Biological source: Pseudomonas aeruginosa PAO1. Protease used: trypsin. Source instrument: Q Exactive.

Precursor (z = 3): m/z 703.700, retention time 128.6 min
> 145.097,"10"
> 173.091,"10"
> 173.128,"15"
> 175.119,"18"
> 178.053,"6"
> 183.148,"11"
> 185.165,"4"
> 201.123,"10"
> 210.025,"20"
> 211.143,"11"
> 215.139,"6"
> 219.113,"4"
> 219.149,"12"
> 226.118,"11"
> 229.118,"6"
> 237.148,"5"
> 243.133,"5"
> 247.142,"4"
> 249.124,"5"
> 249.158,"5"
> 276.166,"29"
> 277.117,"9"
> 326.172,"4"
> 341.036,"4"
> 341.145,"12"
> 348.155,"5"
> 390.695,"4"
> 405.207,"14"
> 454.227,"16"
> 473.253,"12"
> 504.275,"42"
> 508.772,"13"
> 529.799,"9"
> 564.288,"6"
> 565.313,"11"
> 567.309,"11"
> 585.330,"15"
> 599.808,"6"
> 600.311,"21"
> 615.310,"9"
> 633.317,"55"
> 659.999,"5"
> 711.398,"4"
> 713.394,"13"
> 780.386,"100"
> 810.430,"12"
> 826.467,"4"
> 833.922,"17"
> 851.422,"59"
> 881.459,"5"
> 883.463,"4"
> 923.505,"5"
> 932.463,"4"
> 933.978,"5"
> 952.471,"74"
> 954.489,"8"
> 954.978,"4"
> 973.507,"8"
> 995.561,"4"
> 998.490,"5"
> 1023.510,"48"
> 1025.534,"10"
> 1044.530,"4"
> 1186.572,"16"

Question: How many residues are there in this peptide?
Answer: It contains 18 residues.

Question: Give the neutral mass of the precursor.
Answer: Neutral mass = 3 × (m/z − 1.00728) = 2108.078 Da.

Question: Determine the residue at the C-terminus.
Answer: Arginine, i.e. R.

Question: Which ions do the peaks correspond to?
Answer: {"175.12": "y1", "276.17": "y2", "405.21": "y3", "504.28": "y4", "633.32": "y5", "780.39": "y6", "390.70": "y6^2", "851.42": "y7", "952.47": "y8", "1023.51": "y9", "1186.57": "y10", "998.49": "y17^2", "211.14": "b2", "454.23": "b4", "567.31": "b5", "810.43": "b7", "923.51": "b8", "615.31": "y5-18", "183.15": "a2", "145.10": "internal AT-28", "173.09": "internal AT", "201.12": "internal DL-28", "219.11": "internal AF", "226.12": "internal PQ", "229.12": "internal DL", "249.12": "internal FE-28", "277.12": "internal FE", "341.15": "internal PQD", "348.16": "internal AFE"}

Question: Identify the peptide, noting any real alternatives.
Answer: IPQDLKDLYATAFEVETR
Estimated confidence: 0.99

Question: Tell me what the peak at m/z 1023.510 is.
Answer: m/z: 1023.510 | Ion: y9 | Description: the last 9 residues (ATAFEVETR), charge 1+